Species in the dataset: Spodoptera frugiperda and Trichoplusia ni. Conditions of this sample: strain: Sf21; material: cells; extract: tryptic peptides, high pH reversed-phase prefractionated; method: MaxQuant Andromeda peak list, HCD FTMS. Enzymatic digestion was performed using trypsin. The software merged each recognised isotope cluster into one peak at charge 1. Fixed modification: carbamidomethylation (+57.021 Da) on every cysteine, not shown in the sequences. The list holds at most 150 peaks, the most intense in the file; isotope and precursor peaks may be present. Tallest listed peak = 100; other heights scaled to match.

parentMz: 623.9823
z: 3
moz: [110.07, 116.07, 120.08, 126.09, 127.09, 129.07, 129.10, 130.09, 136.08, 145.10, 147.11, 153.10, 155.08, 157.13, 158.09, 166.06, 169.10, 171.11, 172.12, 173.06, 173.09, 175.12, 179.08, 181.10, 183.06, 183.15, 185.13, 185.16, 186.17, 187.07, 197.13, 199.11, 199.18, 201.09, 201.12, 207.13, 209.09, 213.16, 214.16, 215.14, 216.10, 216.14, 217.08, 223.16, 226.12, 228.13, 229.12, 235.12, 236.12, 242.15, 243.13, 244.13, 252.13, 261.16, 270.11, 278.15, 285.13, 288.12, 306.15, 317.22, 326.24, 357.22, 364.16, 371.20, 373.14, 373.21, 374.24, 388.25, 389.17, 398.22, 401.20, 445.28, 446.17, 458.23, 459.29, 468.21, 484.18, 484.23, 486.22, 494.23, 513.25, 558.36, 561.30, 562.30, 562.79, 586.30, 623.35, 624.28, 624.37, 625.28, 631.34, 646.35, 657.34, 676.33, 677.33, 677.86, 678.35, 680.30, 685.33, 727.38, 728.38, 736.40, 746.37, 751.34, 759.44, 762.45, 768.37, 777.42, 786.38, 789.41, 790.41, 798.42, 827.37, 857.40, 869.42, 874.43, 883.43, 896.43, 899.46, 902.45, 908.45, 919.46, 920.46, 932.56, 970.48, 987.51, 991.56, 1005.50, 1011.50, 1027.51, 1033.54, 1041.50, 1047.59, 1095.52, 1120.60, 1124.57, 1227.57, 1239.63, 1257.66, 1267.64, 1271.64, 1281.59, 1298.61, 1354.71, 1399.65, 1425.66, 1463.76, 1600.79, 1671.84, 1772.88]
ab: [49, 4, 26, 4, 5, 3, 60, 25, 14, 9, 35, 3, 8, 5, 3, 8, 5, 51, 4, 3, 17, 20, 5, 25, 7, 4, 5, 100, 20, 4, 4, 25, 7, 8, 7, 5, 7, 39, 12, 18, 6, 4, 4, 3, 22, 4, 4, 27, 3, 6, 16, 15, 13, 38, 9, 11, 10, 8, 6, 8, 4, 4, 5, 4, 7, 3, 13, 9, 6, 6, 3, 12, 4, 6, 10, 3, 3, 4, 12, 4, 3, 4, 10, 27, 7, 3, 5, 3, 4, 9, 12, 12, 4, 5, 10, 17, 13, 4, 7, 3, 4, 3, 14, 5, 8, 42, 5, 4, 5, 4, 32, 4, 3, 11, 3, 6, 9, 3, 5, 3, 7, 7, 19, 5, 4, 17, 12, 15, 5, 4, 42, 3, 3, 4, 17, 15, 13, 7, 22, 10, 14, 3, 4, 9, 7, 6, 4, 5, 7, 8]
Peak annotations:
- 110.07: immonium H
- 120.08: immonium F
- 129.10: y1-H2O
- 130.09: y1-NH3
- 147.11: y1
- 171.11: a2
- 172.12: a2 13C
- 181.10: b2-H2O
- 199.11: b2
- 242.15: a3
- 244.13: y2-NH3
- 252.13: b3-H2O
- 261.16: y2
- 270.11: int. ATD-H2O
- 288.12: int. ATD
- 357.22: y3-NH3
- 371.20: b4
- 373.14: int. DGEA
- 374.24: y3
- 389.17: int. TATD
- 398.22: int. IFH
- 401.20: int. ATDI
- 445.28: y4
- 458.23: a5
- 468.21: b5-H2O
- 486.22: b5
- 494.23: int. HLQD
- 513.25: int. DIFH
- 562.79: b10^2
- 631.34: y6
- 746.37: b7
- 857.40: y8-NH3
- 874.43: y8
- 883.43: b8
- 970.48: y9-NH3
- 987.51: y9
- 1124.57: b10
- 1271.64: y11
- 1425.66: b13
- 1600.79: y14
- 1671.84: y15
- 1772.88: y16
Rank 1: PTATDIFHLQDGEALNK (near certain, 99%)
Modified residues: none | Formula: C82H128N22O28 | Cleavages seen: 15 of 16 | Specificity: one end was not made by the enzyme | Order not shown by the fragments: G12-E13